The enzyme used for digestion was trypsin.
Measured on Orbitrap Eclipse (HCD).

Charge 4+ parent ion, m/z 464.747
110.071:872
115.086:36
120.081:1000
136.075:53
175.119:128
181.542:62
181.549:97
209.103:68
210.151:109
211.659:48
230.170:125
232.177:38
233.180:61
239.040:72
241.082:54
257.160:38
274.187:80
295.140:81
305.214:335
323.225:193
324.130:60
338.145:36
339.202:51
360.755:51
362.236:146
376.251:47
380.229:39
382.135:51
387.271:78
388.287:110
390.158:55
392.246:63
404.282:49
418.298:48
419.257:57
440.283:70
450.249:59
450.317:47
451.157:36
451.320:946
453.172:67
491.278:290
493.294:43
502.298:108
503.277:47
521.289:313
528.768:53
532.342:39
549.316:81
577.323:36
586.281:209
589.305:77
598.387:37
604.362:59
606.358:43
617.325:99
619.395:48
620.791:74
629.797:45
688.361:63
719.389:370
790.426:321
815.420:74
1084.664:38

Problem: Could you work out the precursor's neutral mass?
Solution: Neutral mass: 1854.959 Da; formula: (m/z − 1.00728) × 4.

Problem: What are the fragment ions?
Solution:
- immonium H, 110.071
- immonium F, 120.081
- internal-AH, 209.103
- tag ion, 305.214
- internal-DAH, 324.130
- internal-AHE, 338.145
- b1+, 362.236
- internal-HED, 382.135
- y1+, 451.320
- internal-DAHE, 453.172
- b2+, 491.278
- b7++, 528.768
- b8++, 586.281
- y2+, 598.387
- b3+, 604.362
- b9-H2O++, 620.791
- b9++, 629.797
- b4+, 719.389
- b5+, 790.426

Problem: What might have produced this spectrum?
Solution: (+304.21)-GEIDAHEDSFK(+304.21), probability 0.99